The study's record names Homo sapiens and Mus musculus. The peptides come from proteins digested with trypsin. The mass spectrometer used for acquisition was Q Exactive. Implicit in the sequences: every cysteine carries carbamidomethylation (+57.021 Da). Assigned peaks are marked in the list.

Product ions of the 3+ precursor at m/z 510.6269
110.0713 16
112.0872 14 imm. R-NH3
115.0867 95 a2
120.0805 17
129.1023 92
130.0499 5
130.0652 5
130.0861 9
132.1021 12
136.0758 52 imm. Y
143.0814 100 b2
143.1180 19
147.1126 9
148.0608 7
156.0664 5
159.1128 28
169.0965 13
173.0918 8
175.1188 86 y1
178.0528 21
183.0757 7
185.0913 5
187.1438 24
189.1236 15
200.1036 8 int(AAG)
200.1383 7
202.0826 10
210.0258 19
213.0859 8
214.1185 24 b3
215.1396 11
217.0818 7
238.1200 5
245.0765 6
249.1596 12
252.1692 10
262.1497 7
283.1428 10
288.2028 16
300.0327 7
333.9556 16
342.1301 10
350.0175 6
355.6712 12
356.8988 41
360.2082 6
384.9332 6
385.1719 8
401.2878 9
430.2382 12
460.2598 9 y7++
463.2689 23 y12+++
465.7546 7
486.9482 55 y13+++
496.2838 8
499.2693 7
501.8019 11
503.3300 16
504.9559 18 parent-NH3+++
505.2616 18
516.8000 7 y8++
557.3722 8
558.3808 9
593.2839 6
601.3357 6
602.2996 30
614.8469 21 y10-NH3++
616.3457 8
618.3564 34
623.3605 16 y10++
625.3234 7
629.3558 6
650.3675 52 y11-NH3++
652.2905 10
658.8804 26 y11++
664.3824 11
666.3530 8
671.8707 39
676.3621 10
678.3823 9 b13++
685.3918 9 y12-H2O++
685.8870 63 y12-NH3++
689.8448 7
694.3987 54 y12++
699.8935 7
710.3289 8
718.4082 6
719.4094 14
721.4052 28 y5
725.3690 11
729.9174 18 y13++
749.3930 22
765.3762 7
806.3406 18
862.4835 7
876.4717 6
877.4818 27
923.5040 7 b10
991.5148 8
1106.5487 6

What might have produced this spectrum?
AAAAGRIPTNYLRR [secure, 99%]